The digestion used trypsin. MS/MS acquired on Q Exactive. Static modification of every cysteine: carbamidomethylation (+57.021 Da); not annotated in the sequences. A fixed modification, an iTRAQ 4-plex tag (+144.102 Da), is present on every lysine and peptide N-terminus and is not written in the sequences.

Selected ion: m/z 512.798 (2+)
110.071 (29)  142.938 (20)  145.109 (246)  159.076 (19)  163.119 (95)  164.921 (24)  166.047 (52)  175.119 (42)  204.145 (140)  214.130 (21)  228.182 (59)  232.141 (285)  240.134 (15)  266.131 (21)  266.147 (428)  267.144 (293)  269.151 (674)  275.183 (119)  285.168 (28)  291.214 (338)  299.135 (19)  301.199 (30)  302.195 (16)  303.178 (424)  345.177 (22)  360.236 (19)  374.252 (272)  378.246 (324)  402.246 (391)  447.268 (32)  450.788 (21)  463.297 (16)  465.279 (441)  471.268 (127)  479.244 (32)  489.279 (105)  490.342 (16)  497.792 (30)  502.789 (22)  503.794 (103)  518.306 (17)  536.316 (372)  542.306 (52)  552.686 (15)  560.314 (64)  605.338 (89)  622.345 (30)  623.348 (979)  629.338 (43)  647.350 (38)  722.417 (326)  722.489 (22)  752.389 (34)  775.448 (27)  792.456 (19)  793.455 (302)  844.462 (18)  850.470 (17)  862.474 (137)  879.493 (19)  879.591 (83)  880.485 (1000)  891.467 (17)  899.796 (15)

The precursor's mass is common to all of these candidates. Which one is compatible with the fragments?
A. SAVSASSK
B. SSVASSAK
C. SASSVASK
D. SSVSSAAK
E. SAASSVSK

The answer is A. b and y ions with a match: 13 for A, 5 for B, 7 for C, 3 for D and 7 for E.

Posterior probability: 0.99
What each peak is: 623.348 is y5 | 465.279 is y3 | 303.178 is b2 | 402.246 is b3 | 536.316 is y4 | 291.214 is y1 | 722.417 is y6 | 378.246 is y2 | 793.455 is y7 | 232.141 is b1 | 374.252 is a3 | 145.109 is intact tag | 204.145 is a1 | 471.268 is b4-H2O | 275.183 is a2 | 489.279 is b4 | 503.794 is p-H2O++ | 605.338 is y5-H2O | 560.314 is b5 | 542.306 is b5-H2O | 629.338 is b6-H2O | 647.350 is b6 | 447.268 is y3-H2O | 285.168 is b2-H2O | 775.448 is y7-H2O | 345.177 is int. VSAS | 360.236 is y2-H2O | 159.076 is int. SA | 518.306 is y4-H2O